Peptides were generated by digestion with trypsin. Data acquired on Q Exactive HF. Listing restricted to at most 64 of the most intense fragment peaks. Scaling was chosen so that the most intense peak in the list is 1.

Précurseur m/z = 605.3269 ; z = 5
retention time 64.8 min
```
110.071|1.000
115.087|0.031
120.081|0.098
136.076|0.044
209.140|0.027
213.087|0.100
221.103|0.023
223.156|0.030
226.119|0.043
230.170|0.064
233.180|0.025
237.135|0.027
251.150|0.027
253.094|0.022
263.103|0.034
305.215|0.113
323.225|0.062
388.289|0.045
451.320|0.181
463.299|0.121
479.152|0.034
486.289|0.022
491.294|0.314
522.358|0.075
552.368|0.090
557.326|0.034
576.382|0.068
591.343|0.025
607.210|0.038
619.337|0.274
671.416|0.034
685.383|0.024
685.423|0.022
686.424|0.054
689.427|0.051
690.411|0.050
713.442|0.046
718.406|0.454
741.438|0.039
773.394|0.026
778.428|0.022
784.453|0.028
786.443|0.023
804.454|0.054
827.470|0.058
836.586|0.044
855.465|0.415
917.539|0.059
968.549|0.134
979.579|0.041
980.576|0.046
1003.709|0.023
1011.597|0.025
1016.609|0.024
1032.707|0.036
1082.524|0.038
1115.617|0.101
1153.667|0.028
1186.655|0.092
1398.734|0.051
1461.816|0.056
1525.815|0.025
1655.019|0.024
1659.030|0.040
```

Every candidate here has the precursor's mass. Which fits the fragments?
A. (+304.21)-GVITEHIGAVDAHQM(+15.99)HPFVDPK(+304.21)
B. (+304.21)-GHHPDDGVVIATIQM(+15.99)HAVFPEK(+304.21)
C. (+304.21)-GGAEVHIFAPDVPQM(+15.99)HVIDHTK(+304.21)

Candidate C.

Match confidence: 0.99
Peak labels: H immonium 110.071, F immonium 120.081, VH-28 internal 209.140, PD internal 213.087, HI-28 internal 223.156, PQ internal 226.119, VH internal 237.135, HI internal 251.150, DH internal 253.094, tag ion 305.215, y(1) 451.320, y(2) 552.368, a(4) 591.343, b(4) 619.337, y(3)-18 671.416, y(3) 689.427, a(5) 690.411, b(5) 718.406, y(4)-18 786.443, y(4) 804.454, a(6) 827.470, b(6) 855.465, y(5) 917.539, b(7) 968.549, y(6) 1016.609, b(8) 1115.617, y(7) 1153.667, b(9) 1186.655, b(11) 1398.734, y(10)-64 1461.816, y(10) 1525.815